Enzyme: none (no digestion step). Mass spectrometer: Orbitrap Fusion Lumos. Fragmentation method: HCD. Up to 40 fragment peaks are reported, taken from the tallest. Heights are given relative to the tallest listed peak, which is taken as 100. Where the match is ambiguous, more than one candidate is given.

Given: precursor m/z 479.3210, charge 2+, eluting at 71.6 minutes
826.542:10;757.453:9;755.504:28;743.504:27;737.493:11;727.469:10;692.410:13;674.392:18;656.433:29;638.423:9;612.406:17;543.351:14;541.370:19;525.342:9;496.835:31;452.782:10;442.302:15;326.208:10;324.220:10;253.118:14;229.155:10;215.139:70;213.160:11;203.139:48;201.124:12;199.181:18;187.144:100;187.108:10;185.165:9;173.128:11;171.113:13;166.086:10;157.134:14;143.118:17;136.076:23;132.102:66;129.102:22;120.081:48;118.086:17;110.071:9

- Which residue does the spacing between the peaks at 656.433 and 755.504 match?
  Gap: 99.071 | Match: valine (V) | Residue mass: 99.068

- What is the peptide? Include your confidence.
  1. TLTKVLVAL - almost certain, 99%

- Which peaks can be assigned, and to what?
  y1 (132.10) | y2 (203.14) | y7 (743.50) | b2 (215.14) | b5 (543.35) | b6 (656.43) | b7 (755.50) | b8 (826.54) | b5-H2O (525.34) | b6-H2O (638.42) | b7-H2O (737.49) | a2 (187.14) | int(VA-CO) (143.12) | int(VA) (171.11) | int(VL-CO) (185.17) | int(VL) (213.16) | int(LTKV) (442.30)

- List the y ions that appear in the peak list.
  y1, y2 and y7.

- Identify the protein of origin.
  c-Myc-binding protein (MYCBP, Q99417), residues 26 to 34.

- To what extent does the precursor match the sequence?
  With a calculated m/z of 479.3208, the error comes to +0.4 ppm.